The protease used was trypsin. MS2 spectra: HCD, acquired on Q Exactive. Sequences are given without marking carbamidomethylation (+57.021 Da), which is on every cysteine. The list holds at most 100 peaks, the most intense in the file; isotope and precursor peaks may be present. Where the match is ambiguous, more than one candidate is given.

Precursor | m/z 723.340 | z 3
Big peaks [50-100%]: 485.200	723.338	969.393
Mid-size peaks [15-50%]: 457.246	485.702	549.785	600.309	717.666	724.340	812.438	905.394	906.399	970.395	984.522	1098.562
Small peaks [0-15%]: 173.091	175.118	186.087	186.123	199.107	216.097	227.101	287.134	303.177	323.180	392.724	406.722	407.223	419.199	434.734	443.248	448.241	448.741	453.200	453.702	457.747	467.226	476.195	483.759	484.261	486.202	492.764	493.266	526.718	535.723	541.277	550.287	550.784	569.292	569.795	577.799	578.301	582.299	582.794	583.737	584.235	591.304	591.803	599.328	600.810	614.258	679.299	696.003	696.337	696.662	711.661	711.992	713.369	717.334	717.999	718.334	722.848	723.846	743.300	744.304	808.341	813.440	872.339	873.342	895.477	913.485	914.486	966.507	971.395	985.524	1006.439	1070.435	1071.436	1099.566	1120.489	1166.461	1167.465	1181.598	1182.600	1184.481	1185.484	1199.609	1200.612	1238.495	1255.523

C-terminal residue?
The residue is arginine (R).

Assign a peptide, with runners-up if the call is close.
KGHYLNVTANTPEEM(ox)YER
Confidence: near certain

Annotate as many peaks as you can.
969.393 [y(7)], 723.338 [precursor^3+], 485.200 [y(7)^2+], 970.395 [y(7) isotope], 905.394 [y(7)-CH4SO], 600.309 [b(11)^2+], 485.702 [y(7)^2+ isotope], 984.522 [b(9)], 717.666 [precursor-H2O^3+ isotope], 457.246 [b(8)^2+], 1098.562 [b(10)], 906.399 [y(7)-CH4SO isotope], 549.785 [b(10)^2+], 812.438 [b(7)], 492.764 [b(9)^2+], 717.999 [precursor-H2O^3+ 2nd isotope], 717.334 [precursor-H2O^3+], 1199.609 [b(11)], 913.485 [b(8)], 971.395 [y(7) 2nd isotope], 743.300 [y(5)], 483.759 [b(9)-H2O^2+], 600.810 [b(11)^2+ isotope], 406.722 [b(7)^2+], 872.339 [y(6)], 1184.481 [y(9)], 448.241 [b(8)-H2O^2+], 550.287 [b(10)^2+ isotope], 1200.612 [b(11) isotope], 1099.566 [b(10) isotope], 985.524 [b(9) isotope], 1070.435 [y(8)], 696.337 [b(6)-NH3], 175.118 [y(1)], 216.097 [internal NT], 584.235 [y(9)-NH3^2+], 526.718 [y(8)-H2O^2+], 453.200 [y(7)-CH4SO^2+], 457.747 [b(8)^2+ isotope], 493.266 [b(9)^2+ isotope], 591.803 [b(11)-H2O^2+ isotope], 599.328 [b(5)], 718.334 [precursor-H2O^3+ 3rd isotope], 484.261 [b(9)-H2O^2+ isotope], 813.440 [b(7) isotope], 713.369 [b(6)], 591.304 [b(11)-H2O^2+], 287.134 [y(2)-NH3], 535.723 [y(8)^2+], 486.202 [y(7)^2+ 2nd isotope], 1255.523 [y(10)], 583.737 [y(9)-H2O^2+], 1185.484 [y(9) isotope], 614.258 [y(4)], 448.741 [b(8)-H2O^2+ isotope], 914.486 [b(8) isotope], 1120.489 [y(9)-CH4SO], 1167.465 [y(9)-NH3], 541.277 [b(10)-NH3^2+], 227.101 [internal PE], 679.299 [y(5)-CH4SO], 1182.600 [b(11)-H2O isotope], 873.342 [y(6) isotope], 895.477 [b(8)-H2O], 550.784 [b(10)^2+ 2nd isotope], 476.195 [y(7)-H2O^2+], 582.299 [b(5)-NH3], 744.304 [y(5) isotope], 1181.598 [b(11)-H2O], 186.123 [b(2)], 1071.436 [y(8) isotope], 407.223 [b(7)^2+ isotope], 1238.495 [y(10)-NH3], 173.091 [internal TA], 1006.439 [y(8)-CH4SO], 323.180 [b(3)], 808.341 [y(6)-CH4SO], 453.702 [y(7)-CH4SO^2+ isotope], 467.226 [y(3)], 199.107 [internal TP], 966.507 [b(9)-H2O], 186.087 [internal AN]